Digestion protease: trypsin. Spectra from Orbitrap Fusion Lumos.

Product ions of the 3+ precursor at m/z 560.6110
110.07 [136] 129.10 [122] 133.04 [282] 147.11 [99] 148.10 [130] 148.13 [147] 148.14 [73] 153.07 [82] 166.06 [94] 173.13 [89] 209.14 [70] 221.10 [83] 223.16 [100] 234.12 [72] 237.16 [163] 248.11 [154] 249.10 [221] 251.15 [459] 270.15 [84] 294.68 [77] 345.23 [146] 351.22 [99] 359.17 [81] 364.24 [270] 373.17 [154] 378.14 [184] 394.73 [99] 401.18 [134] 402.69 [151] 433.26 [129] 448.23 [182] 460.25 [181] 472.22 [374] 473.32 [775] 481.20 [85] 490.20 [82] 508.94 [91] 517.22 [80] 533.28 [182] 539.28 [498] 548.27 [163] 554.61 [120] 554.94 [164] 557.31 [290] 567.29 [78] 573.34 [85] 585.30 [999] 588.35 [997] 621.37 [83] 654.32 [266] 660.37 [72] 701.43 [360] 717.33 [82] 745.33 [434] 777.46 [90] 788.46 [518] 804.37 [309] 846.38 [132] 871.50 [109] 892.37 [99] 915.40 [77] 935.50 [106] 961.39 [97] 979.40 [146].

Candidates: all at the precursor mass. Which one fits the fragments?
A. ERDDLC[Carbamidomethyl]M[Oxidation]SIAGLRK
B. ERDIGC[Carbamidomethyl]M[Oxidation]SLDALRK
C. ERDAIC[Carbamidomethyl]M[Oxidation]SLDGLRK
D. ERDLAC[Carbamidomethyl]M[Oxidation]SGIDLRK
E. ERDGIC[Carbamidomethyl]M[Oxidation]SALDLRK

ERDAIC[Carbamidomethyl]M[Oxidation]SLDGLRK, choice C. Matched ions (b and y): 4 for A, 2 for B, 19 for C, 14 for D and 2 for E.

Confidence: very high
Identified fragments: {"147.11": "y1", "473.32": "y4", "237.16": "y4++", "588.35": "y5", "294.68": "y5++", "701.43": "y6", "351.22": "y6++", "788.46": "y7", "394.73": "y7++", "935.50": "y8", "548.27": "y9++", "401.18": "b3", "472.22": "b4", "585.30": "b5", "745.33": "b6", "373.17": "b6++", "892.37": "b7", "979.40": "b8", "490.20": "b8++", "129.10": "y1-H2O", "871.50": "y8-CH4SO", "567.29": "b5-H2O", "915.40": "b8-CH4SO", "961.39": "b8-H2O", "481.20": "b8-H2O++", "557.31": "a5", "717.33": "a6", "539.28": "prec-CH4SO+++", "554.61": "prec-H2O+++", "133.04": "immonium C(cam)", "554.94": "prec-H2O+++ isotope"}